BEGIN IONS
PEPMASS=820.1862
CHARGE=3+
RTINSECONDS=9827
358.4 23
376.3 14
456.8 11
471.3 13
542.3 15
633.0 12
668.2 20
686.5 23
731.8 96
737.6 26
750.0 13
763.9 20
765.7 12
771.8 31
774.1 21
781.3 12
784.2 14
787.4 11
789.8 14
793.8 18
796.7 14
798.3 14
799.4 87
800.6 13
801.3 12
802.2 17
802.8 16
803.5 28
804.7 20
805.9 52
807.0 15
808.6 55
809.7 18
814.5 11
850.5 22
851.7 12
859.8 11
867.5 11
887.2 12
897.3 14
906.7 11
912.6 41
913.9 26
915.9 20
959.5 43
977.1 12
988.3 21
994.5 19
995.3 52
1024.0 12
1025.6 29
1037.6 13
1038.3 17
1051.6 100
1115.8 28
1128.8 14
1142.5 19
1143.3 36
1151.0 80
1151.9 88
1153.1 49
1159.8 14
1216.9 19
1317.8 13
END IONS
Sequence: [TMT6plex]-QLASGLLLVTGPLVLNRVPLR 0.99
Modifications: a TMT 6/10/11-plex tag on the N-terminus
Formula: C110[13C]4H201N30[15N]O28
Precursor error: +0.2 ppm
Bond coverage: 12 of 20
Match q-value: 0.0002
From protein: Large ribosomal subunit protein eL6 (RPL6, Q02878)
Protein positions: 167-187
Species: Homo sapiens
Residues the ladder does not order: T10-V14, L15-R17, P19-R21
Annotated peaks:
867.5,y7
668.2,y12^2+
774.1,y14^2+
887.2,y16^2+
915.9,y17^2+
959.5,y18^2+
994.5,y19^2+
1051.6,y20^2+
358.4,b1
471.3,b2
542.3,b3
686.5,b5
799.4,b6
912.6,b7
1025.6,b8
796.7,b14^2+
988.3,b17^2+
1037.6,b18^2+
850.5,y7-NH3
633.0,b11-H2O^2+
814.5,p-H2O^3+
800.6,b6 iso1

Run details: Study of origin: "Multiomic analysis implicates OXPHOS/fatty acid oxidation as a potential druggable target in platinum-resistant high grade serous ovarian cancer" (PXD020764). The biological material was derived from Homo sapiens. The sample: material: cells; health: high grade serous ovarian cancer; extract: acetyl-lysine peptide enrichment (acetylome); multiplexed conditions: cell line pairs (platinum-sensitive and resistant), carboplatin 8 h, 24 h or vehicle, plus bridge channel. For digestion, trypsin was used. Spectra were recorded on Orbitrap Fusion using CID fragmentation. Fragment m/z values are accurate only to about 0.5.